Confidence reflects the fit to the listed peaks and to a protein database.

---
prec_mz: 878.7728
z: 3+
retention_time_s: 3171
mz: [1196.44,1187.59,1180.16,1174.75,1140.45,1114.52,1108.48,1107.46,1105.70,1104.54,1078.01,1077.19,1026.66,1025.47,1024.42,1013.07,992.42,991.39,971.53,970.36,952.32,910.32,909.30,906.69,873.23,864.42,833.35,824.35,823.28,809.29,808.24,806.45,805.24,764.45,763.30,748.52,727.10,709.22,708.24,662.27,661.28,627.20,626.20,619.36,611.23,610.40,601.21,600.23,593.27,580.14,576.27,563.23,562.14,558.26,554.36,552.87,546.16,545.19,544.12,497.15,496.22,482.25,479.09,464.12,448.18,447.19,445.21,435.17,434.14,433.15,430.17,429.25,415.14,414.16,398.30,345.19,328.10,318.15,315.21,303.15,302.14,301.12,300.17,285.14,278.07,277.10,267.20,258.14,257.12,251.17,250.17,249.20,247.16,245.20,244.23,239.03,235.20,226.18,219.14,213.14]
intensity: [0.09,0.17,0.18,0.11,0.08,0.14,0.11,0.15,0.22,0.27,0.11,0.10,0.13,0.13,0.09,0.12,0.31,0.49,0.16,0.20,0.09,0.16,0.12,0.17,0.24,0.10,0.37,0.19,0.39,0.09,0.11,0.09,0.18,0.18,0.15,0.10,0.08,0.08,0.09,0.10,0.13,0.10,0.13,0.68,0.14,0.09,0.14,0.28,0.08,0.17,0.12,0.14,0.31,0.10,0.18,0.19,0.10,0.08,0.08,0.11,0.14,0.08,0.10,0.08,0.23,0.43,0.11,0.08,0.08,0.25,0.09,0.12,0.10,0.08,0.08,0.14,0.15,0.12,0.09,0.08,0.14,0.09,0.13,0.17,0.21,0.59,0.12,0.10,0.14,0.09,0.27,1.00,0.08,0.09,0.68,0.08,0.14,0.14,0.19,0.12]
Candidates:
  RLNTDYIDLFYIHFPDEHTPK [0.99]
Modifications: none | Theoretical neutral mass: 2633.2914 Da | Matched intensity: 32% | Backbone bonds with an ion: 12 of 20 | Taxon: Bacillus subtilis | Measured neutral mass: 2633.297 Da | Order not fixed by the main ion series: R1-D5, I7-D8, Y11-I12, P15-D16, P20-K21
Matched peaks: y2 = 244.23; y3-NH3 = 328.10; y3 = 345.19; y4 = 482.25; b8++ = 496.22; y9-H2O++ = 545.19; b9++ = 552.87; y5-H2O = 593.27; b5 = 600.23; b5 iso1 = 601.21; y5 = 611.23; b10++ = 626.20; y6-H2O or b11++ = 708.24; b6 = 763.30; b12++ = 764.45; y7 = 823.28; y7 iso1 = 824.35; b13++ = 833.35; y8 = 970.36; b8 = 991.39; b8 iso1 = 992.42; b17++ = 1077.19; b9 = 1104.54; b9 iso1 = 1105.70; y9 = 1107.46; y9 iso1 = 1108.48

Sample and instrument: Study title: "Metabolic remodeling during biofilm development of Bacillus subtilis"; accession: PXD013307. organism=Bacillus subtilis subsp. subtilis NCIB 3610 = ATCC 6051 = DSM 10. Sample details: strain: NCIB 3610; material: pellicle biofilm cells; time: 32 h. The sample was digested using trypsin. Fragmentation mode: HCD. Fragment m/z values are accurate only to about 0.5.